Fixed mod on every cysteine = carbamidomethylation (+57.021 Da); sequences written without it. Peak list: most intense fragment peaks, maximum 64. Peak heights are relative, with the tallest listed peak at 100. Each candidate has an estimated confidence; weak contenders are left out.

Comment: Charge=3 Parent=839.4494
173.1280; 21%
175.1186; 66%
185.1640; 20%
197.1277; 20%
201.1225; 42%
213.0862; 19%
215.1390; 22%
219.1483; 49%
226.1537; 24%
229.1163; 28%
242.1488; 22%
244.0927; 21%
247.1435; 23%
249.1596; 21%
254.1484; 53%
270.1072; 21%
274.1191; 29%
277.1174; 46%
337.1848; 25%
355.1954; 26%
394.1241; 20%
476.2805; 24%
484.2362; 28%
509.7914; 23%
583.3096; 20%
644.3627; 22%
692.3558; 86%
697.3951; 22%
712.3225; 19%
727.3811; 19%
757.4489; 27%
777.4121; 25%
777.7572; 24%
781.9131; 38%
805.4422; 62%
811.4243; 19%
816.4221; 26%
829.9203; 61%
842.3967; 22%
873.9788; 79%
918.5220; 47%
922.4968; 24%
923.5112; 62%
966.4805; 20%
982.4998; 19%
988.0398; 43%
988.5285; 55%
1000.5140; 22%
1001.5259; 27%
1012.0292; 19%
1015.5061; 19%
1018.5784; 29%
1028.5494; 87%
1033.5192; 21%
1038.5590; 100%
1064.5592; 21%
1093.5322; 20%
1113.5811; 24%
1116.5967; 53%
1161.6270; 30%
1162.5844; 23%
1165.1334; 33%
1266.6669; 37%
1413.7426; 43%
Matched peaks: {"y1": 175.12, "y4": 476.28, "y6": 692.36, "y7": 805.44, "y8": 918.52, "y10": 1161.63, "y18^2+": 1001.53, "b2": 274.12, "b7": 816.42, "b9": 1000.51, "b10": 1113.58, "b6-H2O": 727.38, "b9-H2O": 982.50, "b18-H2O^2+": 1012.03, "b21-H2O^2+": 1162.58}
Candidate peptides: {"SWIKETAPSLLENELLSETSLR": "99%"}
Mods: none | Mass error: +3.7 ppm | Matched intensity: 24% | Bonds covered: 11 of 21 | Order taken from the database: S1-W2, I3-K4, E5-A7, P8-S9, L11-E12, N13-E14, S17-E18, T19-L21

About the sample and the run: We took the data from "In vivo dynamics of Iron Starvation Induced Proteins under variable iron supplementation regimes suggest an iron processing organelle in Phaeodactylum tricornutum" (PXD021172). The sample is from Phaeodactylum tricornutum. Recorded for this sample: material: cells. The digesting enzyme was trypsin. The mass spectrometer was Q Exactive Plus.